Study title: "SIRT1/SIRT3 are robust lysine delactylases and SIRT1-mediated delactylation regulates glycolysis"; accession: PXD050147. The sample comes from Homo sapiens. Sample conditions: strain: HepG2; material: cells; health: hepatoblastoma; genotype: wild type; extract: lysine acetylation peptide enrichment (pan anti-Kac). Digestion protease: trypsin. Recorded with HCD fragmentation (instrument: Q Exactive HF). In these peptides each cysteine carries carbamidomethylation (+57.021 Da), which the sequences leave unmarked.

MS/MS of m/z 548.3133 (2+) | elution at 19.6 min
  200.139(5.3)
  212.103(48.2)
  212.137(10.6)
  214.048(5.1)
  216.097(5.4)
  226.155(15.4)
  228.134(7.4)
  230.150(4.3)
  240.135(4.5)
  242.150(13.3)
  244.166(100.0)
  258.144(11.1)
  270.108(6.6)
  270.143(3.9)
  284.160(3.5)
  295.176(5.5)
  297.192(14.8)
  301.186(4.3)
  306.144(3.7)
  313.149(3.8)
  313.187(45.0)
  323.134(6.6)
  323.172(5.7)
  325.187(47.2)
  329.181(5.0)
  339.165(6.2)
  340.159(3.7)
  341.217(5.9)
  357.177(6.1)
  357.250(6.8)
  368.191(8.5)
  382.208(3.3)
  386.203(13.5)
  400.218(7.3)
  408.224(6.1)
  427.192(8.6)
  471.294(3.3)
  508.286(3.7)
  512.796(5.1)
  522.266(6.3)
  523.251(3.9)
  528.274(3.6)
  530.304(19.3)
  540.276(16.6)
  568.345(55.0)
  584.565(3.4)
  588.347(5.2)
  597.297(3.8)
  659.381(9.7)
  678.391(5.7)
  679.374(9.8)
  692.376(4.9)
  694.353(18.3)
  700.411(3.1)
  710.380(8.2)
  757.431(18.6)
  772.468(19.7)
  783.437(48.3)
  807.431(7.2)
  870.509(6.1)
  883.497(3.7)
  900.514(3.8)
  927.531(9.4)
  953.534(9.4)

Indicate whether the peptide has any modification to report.
The answer is yes: acetylation on K3.

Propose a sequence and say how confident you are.
AAK(ac)SQPNIPK, firm, 99%

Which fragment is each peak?
244.166  y2
357.250  y3
471.294  y4
568.345  y5
783.437  y7
953.534  y8
512.796  y9++
313.187  b3
400.218  b4
528.274  b5
226.155  y2-H2O
679.374  y6-NH3
295.176  b3-H2O
382.208  b4-H2O
313.149  internal SQP
325.187  internal PNI
329.181  internal AK(ac)S
340.159  internal QPN
368.191  internal K(ac)SQ-H2O
386.203  internal K(ac)SQ
427.192  internal SQPN